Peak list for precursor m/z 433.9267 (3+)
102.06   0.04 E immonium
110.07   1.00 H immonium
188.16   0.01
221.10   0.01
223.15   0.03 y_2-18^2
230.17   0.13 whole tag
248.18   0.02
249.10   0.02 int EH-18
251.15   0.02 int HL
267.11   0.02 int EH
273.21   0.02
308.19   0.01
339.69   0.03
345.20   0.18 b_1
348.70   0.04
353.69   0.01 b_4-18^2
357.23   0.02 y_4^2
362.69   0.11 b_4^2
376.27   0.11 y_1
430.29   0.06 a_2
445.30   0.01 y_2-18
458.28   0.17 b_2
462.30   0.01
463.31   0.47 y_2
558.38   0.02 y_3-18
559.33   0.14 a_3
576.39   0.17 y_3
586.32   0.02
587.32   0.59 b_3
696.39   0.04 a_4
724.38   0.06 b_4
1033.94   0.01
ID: (tmt)-DLEHLSK(tmt)
ID confidence: confident
Close rivals: -
Modified residues: a TMT 6/10/11-plex tag on the N-terminus and a TMT 6/10/11-plex tag on K7 | Molecular formula: C52[13C]8H100N12[15N]2O17 | Precursor error: -1.3 ppm | Share of listed intensity explained: 95% | Bond coverage: 6 of 6 | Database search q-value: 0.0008 | Protein: Protein disulfide-isomerase A4 (Pdia4, P08003)

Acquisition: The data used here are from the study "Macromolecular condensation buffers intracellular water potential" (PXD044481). The sample was obtained from Mus musculus. Sample details: material: primary lung fibroblasts; tmt channels: control, hypoosmotic, hyperosmotic, low temperature, high temperature (duplicates) mixed in one run. Peptides were generated by digestion with trypsin. Instrument: Q Exactive (fragmentation by HCD).